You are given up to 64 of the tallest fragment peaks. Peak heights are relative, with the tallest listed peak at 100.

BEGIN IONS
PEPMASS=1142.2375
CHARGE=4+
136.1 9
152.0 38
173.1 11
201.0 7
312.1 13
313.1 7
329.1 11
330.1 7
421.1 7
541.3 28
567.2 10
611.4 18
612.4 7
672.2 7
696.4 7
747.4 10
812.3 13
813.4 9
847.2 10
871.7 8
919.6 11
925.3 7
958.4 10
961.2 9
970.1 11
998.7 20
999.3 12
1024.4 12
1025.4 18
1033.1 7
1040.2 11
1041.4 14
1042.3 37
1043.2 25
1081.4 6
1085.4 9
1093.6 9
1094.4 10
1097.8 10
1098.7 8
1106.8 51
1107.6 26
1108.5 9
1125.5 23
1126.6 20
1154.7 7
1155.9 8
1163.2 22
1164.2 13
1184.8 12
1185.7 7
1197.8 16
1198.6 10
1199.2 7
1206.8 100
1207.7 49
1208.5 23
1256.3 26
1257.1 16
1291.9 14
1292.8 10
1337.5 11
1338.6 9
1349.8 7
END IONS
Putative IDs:
* LSS[+79.9663]DENSNPDLSGDENDDAVSIESGTNTERPDTPTNTPNAPGR (possible)
* LSSDENSNPDLS[+79.9663]GDENDDAVSIESGTNTERPDTPTNTPNAPGR (unlikely)
* LSSDENS[+79.9663]NPDLSGDENDDAVSIESGTNTERPDTPTNTPNAPGR (unlikely)
* LS[+79.9663]SDENSNPDLSGDENDDAVSIESGTNTERPDTPTNTPNAPGR (unlikely)
From protein: Polycomb protein EED (Eed, Q921E6)
Species: Mus musculus
Precursor neutral mass: 4564.921 Da
Annotated peaks (best match): 1206.8 y23++ | 1106.8 y21++ | 1042.3 y20++ | 1256.3 y24++ | 1125.5 y11 | 1163.2 y22++ | 1126.6 y11 isotope | 998.7 y19++ | 611.4 y6 | 1291.9 y25++ | 1041.4 b10-H3PO4 | 312.1 y3-NH3 | 1024.4 b9 or y10 | 1337.5 y13 | 173.1 a2 | 919.6 y17++ | 329.1 y3 | 1338.6 y13 isotope | 201.0 b2 | 612.4 y6 isotope

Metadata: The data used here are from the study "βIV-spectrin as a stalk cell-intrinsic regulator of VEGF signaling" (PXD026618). Material from Mus musculus was analysed. Sample details: material: endothelial cells; extract: phosphopeptide enrichment, TiO2. What were the spectra measured on? Orbitrap Fusion Lumos. Fragment tolerance: 0.5 m/z.